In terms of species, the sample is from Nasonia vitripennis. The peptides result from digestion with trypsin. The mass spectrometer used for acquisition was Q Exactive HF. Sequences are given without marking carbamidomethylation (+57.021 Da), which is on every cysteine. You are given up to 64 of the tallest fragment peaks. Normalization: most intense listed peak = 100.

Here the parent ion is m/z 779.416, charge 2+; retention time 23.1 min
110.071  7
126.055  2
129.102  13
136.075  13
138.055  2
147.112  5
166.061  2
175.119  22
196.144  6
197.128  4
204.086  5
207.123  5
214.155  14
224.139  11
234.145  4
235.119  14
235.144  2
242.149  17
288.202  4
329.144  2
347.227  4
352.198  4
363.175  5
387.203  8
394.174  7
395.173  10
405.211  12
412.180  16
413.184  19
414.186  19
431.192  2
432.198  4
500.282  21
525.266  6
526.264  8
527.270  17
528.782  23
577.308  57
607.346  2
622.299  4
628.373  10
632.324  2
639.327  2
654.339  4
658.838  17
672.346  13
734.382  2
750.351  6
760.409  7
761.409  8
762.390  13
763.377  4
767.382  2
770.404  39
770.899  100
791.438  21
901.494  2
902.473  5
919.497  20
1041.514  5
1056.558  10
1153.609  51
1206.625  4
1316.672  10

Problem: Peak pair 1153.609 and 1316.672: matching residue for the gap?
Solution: The spacing of 163.063 matches tyrosine (Y), whose residue mass is 163.063.

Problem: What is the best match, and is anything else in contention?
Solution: QLYPHQYKPVER
Reliability: secure

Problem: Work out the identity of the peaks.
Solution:
- Imm-H, 110.07
- Imm-Y, 136.08
- y1, 175.12
- PV internal, 197.13
- PH-CO internal, 207.12
- a2, 214.16
- b2-H2O, 224.14
- PH internal, 235.12
- b2, 242.15
- PHQ internal, 363.18
- b3-H2O, 387.20
- b3, 405.21
- y4, 500.28
- y8++, 528.78
- y9++, 577.31
- b5-NH3, 622.30
- y5, 628.37
- b5, 639.33
- y10++, 658.84
- b6-NH3, 750.35
- b6, 767.38
- p-H2O++, 770.40
- p-NH3++, 770.90
- y6, 791.44
- y7-H2O, 901.49
- y7-NH3, 902.47
- y7, 919.50
- b8-NH3, 1041.51
- y8, 1056.56
- y9, 1153.61
- y10, 1316.67

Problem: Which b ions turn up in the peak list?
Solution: b2, b3, b5 and b6.

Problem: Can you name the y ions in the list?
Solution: y1, y4, y5, y6, y7, y8, y9 and y10.

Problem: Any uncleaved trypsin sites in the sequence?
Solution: None.

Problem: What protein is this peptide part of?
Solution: Myofilin (100120906, A0A7M7H4W4), residues 101 to 112.